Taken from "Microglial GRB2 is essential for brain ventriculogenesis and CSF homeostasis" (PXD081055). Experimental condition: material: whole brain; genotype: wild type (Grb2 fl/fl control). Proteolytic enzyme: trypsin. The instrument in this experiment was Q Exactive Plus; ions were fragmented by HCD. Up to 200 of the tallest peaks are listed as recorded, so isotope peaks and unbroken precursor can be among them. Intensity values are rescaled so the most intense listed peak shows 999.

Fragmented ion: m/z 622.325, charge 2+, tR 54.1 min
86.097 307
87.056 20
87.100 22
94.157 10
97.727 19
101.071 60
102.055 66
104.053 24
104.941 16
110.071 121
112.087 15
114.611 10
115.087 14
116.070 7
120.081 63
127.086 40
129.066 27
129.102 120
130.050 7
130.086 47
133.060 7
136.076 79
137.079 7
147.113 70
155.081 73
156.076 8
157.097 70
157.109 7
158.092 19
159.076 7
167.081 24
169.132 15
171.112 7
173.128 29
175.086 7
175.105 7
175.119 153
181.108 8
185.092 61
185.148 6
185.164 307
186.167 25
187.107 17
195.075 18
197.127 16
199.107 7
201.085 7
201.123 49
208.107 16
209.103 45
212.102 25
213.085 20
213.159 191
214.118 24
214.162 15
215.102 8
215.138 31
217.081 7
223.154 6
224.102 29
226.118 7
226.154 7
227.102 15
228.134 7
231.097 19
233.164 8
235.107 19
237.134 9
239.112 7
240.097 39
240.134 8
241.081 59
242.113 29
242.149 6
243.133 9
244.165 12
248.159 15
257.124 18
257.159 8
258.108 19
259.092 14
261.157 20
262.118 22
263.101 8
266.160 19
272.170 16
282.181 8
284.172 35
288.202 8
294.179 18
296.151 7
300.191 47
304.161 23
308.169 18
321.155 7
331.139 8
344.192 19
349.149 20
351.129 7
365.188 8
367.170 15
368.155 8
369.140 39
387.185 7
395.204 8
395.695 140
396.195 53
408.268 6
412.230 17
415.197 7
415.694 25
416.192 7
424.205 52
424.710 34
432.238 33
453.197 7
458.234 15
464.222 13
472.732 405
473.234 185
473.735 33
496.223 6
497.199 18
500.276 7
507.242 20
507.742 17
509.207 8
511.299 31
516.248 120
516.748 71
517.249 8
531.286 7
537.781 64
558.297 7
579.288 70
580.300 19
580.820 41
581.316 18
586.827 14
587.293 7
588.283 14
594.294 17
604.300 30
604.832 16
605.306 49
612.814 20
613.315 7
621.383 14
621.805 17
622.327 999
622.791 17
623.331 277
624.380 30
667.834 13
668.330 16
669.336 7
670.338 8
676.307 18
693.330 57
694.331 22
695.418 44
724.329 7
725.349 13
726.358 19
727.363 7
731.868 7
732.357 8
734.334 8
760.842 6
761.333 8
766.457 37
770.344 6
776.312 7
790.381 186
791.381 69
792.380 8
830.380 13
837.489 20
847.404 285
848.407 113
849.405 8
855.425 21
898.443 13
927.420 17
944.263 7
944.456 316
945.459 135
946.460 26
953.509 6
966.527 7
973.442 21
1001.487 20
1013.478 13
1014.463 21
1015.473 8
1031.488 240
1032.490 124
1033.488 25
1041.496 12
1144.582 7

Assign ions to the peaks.
mz,ion
86.097,Imm-L/I
87.056,Imm-N
87.100,Imm-L/I M+1
101.071,Imm-Q
102.055,Imm-E
112.087,Imm-R-NH3
120.081,Imm-F
127.086,internal-PG-CO
155.081,internal-PG
157.097,internal-SP-CO
157.109,y1-H2O+
158.092,y1-NH3+
167.081,internal-SP-H2O
173.128,internal-IS-CO
175.119,y1+
185.092,internal-SP
185.164,a2+
186.167,a2+ M+1
201.123,internal-IS
212.102,internal-PN
213.159,b2+
214.162,b2+ M+1
224.102,internal-SPG-H2O
240.097,internal-QE-H2O
242.113,internal-SPG
258.108,internal-QE
262.118,internal-NF
282.181,b3-H2O+
300.191,b3+
304.161,y2+
387.185,y6-NH3++
395.695,y6++
396.195,y6++ M+1
415.197,y3-NH3+
415.694,y7-NH3++
416.192,internal-GPNF
424.205,y7++
424.710,y7++ M+1
464.222,y8-NH3++
472.732,y8++
473.234,y8++ M+1
473.735,y8++ M+2
507.242,y9-H2O++
507.742,y9-H2O++ M+1
516.248,y9++
516.748,y9++ M+1
517.249,y9++ M+2
579.288,y4+
622.327,precursor++
676.307,y5-NH3+
693.330,y5+
694.331,y5+ M+1
790.381,y6+
791.381,y6+ M+1
792.380,y6+ M+2
830.380,y7-NH3+
847.404,y7+
848.407,y7+ M+1
849.405,y7+ M+2
944.456,y8+
945.459,y8+ M+1
946.460,y8+ M+2
1013.478,y9-H2O+
1014.463,y9-NH3+
1015.473,y9-NH3+ M+1
1031.488,y9+
1032.490,y9+ M+1
1033.488,y9+ M+2
1144.582,y10+

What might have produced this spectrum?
{"VISPGPNFQER": "99%"}

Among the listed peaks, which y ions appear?
y1, y2, y4, y5, y6, y7, y8, y9 and y10.

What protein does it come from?
Palmdelphin (Palmd, Q9JHU2), residues 276 to 286.

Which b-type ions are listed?
b2 and b3.

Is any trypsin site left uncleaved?
Missed sites: 0.